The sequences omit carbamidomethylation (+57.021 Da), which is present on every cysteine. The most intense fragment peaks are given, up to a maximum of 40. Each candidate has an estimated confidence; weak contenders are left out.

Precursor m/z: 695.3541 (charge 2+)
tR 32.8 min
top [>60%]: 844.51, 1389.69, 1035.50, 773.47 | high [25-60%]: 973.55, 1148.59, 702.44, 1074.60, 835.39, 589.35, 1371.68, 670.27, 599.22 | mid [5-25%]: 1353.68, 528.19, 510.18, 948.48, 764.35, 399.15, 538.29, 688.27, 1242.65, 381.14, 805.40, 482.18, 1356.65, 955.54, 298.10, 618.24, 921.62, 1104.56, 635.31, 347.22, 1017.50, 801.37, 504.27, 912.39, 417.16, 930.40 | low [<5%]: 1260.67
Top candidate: EGETEAALELLSK
Probability: 0.99
Bonds covered: 9 of 12
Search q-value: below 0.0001
Protein's organism: Periconia digitata
Precursor neutral mass: 1388.694 Da
Fragment assignments:
  298.10 b3-H2O
  347.22 y3
  399.15 b4-H2O
  417.16 b4
  528.19 b5-H2O
  589.35 y5
  599.22 b6-H2O
  670.27 b7-H2O
  688.27 b7
  702.44 y6
  773.47 y7
  801.37 b8
  844.51 y8
  912.39 b9-H2O
  930.40 b9
  955.54 y9-H2O
  973.55 y9
  1074.60 y10
  1242.65 y12-H2O
  1260.67 y12
  1389.69 precursor
Probable co-eluting peptide: NQISLAEMITDR, 2+, precursor 695.85. Ions: y4 504.27, y5 635.31, y6 764.35, y7 835.39, y8 948.48, y9 1035.50, y10 1148.59

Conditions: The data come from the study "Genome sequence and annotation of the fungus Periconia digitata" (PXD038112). Sample from Periconia digitata. Sample conditions: strain: Y3 (CNCM I-4278); material: mycelium. Digest: trypsin. Acquisition was done on timsTOF Pro.